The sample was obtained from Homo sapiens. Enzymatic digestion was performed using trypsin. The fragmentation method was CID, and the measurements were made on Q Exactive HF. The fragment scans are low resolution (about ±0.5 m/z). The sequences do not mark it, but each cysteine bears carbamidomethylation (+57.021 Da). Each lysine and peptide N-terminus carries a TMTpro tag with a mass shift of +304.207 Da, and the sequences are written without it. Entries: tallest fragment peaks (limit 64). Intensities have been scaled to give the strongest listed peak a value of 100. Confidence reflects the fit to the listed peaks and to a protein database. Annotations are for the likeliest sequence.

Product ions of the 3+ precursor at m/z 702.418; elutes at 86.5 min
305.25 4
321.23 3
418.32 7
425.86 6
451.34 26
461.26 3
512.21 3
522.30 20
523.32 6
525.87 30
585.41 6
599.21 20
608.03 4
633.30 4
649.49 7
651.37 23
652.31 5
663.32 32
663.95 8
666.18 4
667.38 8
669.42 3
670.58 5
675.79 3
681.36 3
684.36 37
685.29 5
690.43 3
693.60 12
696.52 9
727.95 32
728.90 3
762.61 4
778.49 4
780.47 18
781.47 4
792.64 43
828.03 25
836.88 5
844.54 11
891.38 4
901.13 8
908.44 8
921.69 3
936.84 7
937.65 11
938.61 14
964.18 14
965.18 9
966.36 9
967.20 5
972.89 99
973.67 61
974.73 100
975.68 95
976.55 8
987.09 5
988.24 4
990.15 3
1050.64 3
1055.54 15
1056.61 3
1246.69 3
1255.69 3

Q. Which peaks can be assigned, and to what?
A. {"418.32": "b1", "425.86": "b2++", "451.34": "y1", "461.26": "b3++", "522.30": "y2", "523.32": "y2 isotope", "525.87": "b4++", "599.21": "b5++", "633.30": "y3-H2O", "651.37": "y3", "652.31": "y3 isotope", "663.32": "b6++", "696.52": "p-H2O+++", "727.95": "b7++", "780.47": "y4", "781.47": "y4 isotope", "792.64": "b8++", "828.03": "b9++", "844.54": "y9++", "908.44": "y5", "921.69": "b3", "1050.64": "b4", "1055.54": "y6", "1056.61": "y6 isotope", "1255.69": "y8"}

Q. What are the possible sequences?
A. LKAEFQEEAK
Confidence: confident, 99%
Other possibilities: none

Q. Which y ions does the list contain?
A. y1, y2, y3, y4, y5, y6, y8 and y9.

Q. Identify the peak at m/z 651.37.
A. m/z 651.37 is y3: the last 3 residues (EAK), charge 1+.

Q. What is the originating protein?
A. Desmoplakin (DSP, P15924), residues 1330 to 1339.

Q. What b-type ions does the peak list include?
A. b1, b2, b3, b4, b5, b6, b7, b8 and b9.